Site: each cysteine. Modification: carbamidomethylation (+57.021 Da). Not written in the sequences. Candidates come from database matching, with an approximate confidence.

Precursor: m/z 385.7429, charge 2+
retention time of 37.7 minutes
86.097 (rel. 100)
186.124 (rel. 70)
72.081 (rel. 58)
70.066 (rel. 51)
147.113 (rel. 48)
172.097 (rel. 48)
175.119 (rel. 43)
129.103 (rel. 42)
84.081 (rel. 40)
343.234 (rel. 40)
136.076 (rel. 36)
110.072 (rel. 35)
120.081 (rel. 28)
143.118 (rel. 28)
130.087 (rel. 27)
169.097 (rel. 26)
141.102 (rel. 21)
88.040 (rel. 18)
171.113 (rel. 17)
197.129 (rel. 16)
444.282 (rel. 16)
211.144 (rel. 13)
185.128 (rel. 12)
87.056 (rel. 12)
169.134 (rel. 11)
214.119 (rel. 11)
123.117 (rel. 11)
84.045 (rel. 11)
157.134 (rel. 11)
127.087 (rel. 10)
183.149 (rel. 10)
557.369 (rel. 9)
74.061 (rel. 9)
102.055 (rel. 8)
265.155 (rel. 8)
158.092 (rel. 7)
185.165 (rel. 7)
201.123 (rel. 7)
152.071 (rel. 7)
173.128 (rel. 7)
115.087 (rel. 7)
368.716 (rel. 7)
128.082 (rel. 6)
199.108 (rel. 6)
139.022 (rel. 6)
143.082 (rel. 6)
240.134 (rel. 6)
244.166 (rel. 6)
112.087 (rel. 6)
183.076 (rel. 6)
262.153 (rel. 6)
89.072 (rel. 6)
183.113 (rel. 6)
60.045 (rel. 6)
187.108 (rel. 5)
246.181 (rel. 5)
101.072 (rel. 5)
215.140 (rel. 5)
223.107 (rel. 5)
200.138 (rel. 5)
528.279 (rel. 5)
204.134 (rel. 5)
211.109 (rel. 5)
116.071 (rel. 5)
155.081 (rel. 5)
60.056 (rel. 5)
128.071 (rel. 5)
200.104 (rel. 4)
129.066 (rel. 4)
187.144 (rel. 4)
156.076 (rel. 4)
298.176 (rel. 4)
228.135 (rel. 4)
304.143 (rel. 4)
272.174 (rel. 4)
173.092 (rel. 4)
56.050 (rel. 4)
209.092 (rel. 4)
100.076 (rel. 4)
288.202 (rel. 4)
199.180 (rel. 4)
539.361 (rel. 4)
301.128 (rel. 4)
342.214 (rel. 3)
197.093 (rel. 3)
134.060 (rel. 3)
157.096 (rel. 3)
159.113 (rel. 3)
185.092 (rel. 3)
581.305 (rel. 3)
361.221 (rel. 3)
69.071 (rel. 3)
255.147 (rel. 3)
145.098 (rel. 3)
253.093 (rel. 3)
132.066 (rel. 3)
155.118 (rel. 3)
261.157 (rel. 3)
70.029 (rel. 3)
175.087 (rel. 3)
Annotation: {"immonium P": 70.066, "immonium V": 72.081, "immonium T": 74.061, "immonium K-NH3": 84.081, "immonium L/I": 86.097, "a1": 87.056, "y1-H2O": 129.103, "y1-NH3": 130.087, "y1": 147.113, "a2": 186.124, "b2-NH3": 197.093, "b2": 214.119, "y2": 246.181, "TPV internal": 298.176, "y3": 343.234, "y4": 444.282, "y5-H2O": 539.361, "y5": 557.369}
Match: NVITPVK
Conf.: 0.90
Modified residues: none; Chemical formula: C35H63N9O10; Precursor error: +1.9 ppm; Intensity explained: 44%; Bond coverage: 5 of 6; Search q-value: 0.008; Protein match: Pept_C1 domain-containing protein (CELE_R07E3.1, Q21810); Residues: 196-202; Protein's organism: Caenorhabditis elegans; Measured neutral mass: 769.471 Da; Order not shown by the fragments: N1-V2

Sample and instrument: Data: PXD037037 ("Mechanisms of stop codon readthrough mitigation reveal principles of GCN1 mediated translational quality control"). The study covers Caenorhabditis elegans and Homo sapiens. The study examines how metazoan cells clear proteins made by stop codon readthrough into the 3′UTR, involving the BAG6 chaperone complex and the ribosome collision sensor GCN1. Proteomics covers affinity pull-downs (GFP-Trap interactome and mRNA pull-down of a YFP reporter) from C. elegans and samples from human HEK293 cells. The digestion used trypsin. Instrument = Q Exactive HF; fragmentation = HCD.